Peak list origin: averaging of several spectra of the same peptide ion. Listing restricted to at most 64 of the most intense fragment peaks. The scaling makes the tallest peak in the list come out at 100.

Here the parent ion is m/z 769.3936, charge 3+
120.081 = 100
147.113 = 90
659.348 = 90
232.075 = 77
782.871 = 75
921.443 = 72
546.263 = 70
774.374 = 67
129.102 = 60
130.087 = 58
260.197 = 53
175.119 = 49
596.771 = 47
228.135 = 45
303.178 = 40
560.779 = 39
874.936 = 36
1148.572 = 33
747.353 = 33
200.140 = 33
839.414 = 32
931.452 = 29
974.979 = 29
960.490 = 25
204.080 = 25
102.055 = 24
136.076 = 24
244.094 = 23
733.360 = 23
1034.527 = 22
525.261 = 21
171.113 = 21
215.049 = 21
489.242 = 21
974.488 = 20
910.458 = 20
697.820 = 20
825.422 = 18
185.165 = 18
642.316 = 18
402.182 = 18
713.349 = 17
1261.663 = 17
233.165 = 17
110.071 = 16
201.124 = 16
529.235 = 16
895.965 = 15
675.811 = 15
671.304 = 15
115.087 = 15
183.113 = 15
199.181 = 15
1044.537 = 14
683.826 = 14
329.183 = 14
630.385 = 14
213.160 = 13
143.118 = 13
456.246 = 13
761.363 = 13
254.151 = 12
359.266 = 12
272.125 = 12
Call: LGGEVADAAFIIN(+0.98)LFDLGGEQR (99%)
Theoretical neutral mass: 2305.1590 Da
Cleavages seen: 15 of 21
Residues whose order the peaks leave open: L1-G2, E4-V5, A6-D7, A9-F10, I12-N13, G19-E20
Fragment annotation: y1 +R 175.119, y2 +Q 303.178, y4 +GE 489.242, y5 +G 546.263, y6 +L 659.348, y7 +D 774.374, y8 +F 921.443, y9 +L 1034.527, b2 +LG 171.113, b3 +G 228.135, b5 +EV 456.246, b7 +AD 642.316, b8 +A 713.349, b10 +AF 931.452, b11 +I 1044.537, y5-NH3 529.235, a2 143.118, a3 200.140, internal GGE 244.094, E immonium 102.055, F immonium 120.081

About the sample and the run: Derived from Escherichia coli. MS/MS fragmentation: HCD.